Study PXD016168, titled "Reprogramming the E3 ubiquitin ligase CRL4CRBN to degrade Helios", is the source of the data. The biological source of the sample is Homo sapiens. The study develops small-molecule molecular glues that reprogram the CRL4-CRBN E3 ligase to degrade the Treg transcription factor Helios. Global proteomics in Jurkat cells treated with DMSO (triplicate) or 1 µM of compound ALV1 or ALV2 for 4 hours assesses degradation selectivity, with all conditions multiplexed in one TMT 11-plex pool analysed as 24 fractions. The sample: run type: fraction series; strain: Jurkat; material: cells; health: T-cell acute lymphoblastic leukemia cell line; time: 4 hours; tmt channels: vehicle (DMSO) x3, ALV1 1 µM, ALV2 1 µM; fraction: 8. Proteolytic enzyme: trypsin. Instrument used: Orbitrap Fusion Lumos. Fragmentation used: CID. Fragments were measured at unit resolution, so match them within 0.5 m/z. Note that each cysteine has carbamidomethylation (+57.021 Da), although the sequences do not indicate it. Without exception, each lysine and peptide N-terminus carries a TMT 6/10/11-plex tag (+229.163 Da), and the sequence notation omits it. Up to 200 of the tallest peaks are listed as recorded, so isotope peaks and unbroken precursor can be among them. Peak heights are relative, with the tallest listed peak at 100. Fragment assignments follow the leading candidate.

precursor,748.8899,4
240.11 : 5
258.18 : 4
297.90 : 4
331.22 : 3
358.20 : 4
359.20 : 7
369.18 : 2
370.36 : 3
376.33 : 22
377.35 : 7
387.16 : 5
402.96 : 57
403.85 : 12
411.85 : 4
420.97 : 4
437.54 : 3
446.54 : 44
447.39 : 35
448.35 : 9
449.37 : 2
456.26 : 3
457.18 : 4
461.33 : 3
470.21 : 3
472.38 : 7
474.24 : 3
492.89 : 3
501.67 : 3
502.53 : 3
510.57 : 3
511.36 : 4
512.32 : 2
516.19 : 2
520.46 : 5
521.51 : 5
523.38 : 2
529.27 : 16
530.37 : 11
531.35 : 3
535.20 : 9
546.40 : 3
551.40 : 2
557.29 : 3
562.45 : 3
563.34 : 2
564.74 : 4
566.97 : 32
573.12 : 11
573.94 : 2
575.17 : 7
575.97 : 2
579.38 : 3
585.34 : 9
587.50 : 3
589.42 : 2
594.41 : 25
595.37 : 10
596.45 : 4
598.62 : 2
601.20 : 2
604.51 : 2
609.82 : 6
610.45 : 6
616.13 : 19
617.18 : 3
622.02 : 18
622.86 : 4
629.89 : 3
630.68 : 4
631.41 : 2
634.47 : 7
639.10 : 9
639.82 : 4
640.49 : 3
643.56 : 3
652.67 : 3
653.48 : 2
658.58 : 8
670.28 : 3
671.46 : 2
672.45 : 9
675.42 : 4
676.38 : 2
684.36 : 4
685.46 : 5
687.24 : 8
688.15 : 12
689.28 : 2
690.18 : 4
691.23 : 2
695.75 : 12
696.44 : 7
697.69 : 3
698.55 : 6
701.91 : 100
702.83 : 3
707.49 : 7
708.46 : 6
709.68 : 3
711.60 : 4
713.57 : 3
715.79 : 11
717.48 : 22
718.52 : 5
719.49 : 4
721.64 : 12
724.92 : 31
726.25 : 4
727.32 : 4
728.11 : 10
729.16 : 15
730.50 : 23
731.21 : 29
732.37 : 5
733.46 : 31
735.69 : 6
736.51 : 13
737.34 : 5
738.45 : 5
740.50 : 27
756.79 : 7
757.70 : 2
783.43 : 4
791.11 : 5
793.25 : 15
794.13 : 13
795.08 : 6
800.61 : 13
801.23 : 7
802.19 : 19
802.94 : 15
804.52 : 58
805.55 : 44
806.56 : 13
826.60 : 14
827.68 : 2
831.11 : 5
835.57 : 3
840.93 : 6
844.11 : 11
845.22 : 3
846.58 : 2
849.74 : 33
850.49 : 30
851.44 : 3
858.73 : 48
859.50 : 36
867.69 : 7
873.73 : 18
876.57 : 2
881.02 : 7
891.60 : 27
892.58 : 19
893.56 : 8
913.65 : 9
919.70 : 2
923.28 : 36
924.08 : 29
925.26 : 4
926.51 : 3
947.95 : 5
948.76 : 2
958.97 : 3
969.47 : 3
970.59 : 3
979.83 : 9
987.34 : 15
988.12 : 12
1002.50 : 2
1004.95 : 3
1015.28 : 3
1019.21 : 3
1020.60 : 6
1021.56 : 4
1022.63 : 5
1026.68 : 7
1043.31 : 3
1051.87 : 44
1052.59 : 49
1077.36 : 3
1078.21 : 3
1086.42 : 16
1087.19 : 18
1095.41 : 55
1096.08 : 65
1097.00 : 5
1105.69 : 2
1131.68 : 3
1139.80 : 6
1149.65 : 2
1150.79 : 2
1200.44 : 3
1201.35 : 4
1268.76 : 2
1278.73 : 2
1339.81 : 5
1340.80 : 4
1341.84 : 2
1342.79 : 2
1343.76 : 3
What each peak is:
- y_1, 376.33
- y_2, 447.39
- y_3, 594.41
- y_4, 707.49
- y_5, 804.52
- y_5++, 402.96
- y_6, 891.60
- y_6++, 446.54
- y_7, 1020.60
- b_3, 529.27
- b_10++, 622.02
- b_13++, 802.19
- b_14++, 858.73
- b_15++, 923.28
- b_16++, 987.34
- b_17++, 1051.87
- b_18++, 1095.41
- y_2 M+1, 448.35
- y_3 M+1, 595.37
- y_6 M+1, 892.58
- y_7 M+1, 1021.56
Proposed peptides:
- SVISHSVTSDMQTIEQESPIM[Oxidation]AK, 0.99
Error: +0.2 ppm | Cleavages seen: 12 of 22 | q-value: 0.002 | Organism: Homo sapiens | Precursor neutral mass: 2991.530 Da